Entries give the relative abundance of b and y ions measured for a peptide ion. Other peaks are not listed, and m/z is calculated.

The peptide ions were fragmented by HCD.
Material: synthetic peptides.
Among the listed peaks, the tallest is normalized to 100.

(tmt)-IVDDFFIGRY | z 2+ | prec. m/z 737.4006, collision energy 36
182.081,5 (y1);
338.182,5 (y2);
343.254,51 (b1);
395.204,11 (y3);
442.323,18 (b2);
508.288,7 (y4);
557.350,47 (b3);
646.864,19 (b9^2+);
655.356,14 (y5);
672.377,100 (b4);
802.425,86 (y6);
819.445,53 (b5);
917.452,43 (y7);
966.513,45 (b6);
1032.479,13 (y8);
1079.597,9 (b7);
1131.547,33 (y9);
1136.619,8 (b8)

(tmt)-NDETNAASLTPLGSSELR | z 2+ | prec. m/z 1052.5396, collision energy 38
175.119,50 (y1);
288.203,57 (y2);
344.213,39 (b1);
417.246,5 (y3);
459.240,100 (b2);
504.278,7 (y4);
588.283,40 (b3);
591.310,6 (y5);
648.331,15 (y6);
689.330,21 (b4);
761.415,3 (y7);
803.373,36 (b5);
823.423,3 (y16^2+);
858.468,46 (y8);
874.410,32 (b6);
945.448,28 (b7);
959.516,13 (y9);
1032.479,22 (b8);
1072.600,9 (y10);
1145.564,10 (b9);
1159.632,16 (y11);
1230.669,13 (y12);
1246.611,11 (b10);
1301.706,11 (y13);
1415.749,7 (y14);
1516.797,7 (y15);
1645.839,6 (y16);
1760.866,2 (y17)

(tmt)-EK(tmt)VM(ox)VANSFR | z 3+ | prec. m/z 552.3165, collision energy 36
175.119,6 (y1);
358.739,3 (b2^2+);
359.213,1 (b1);
408.273,3 (b3^2+);
481.791,2 (b4^2+);
531.325,100 (b5^2+);
566.844,1 (b6^2+);
594.299,2 (y5);
623.865,2 (b7^2+);
667.381,2 (b8^2+);
693.368,2 (y6)

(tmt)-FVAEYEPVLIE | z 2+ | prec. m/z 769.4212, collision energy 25
148.060,6 (y1);
261.145,44 (y2);
374.229,12 (y3);
476.307,2 (b2);
547.344,3 (b3);
570.350,19 (y5);
676.387,12 (b4);
839.450,12 (b5);
968.493,100 (b6);
1065.545,2 (b7);
1164.614,44 (b8);
1277.698,30 (b9)

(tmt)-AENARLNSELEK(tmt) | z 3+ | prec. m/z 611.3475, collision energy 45
253.163,3 (y2^2+);
301.207,48 (b1);
376.276,86 (y1);
386.219,21 (b5^2+);
430.250,63 (b2);
499.783,6 (b7^2+);
505.318,69 (y2);
543.299,9 (b8^2+);
544.293,100 (b3);
607.820,30 (b9^2+);
609.356,1 (y8^2+);
615.330,55 (b4);
618.402,52 (y3);
644.875,4 (y9^2+);
664.362,8 (b10^2+);
701.896,8 (y10^2+);
728.883,10 (b11^2+);
747.445,19 (y4);
766.418,5 (y11^2+);
771.431,5 (b5);
834.477,21 (y5);
884.515,5 (b6);
948.520,19 (y6);
998.558,3 (b7);
1061.604,12 (y7);
1214.633,9 (b9);
1456.759,2 (b11)

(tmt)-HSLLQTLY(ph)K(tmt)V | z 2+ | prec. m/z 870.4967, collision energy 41
367.229,100 (b1);
454.261,99 (b2);
475.344,38 (y2);
567.345,60 (b3);
680.429,60 (b4);
718.374,22 (y3);
808.488,38 (b5);
831.458,21 (y4);
909.536,13 (b6);
932.506,31 (y5);
1022.620,13 (b7)

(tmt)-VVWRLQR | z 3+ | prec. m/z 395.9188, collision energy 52
175.119,65 (y1);
286.685,1 (y4^2+);
303.178,17 (y2);
329.239,100 (b1);
416.262,16 (y3);
428.307,24 (b2);
614.386,1 (b3)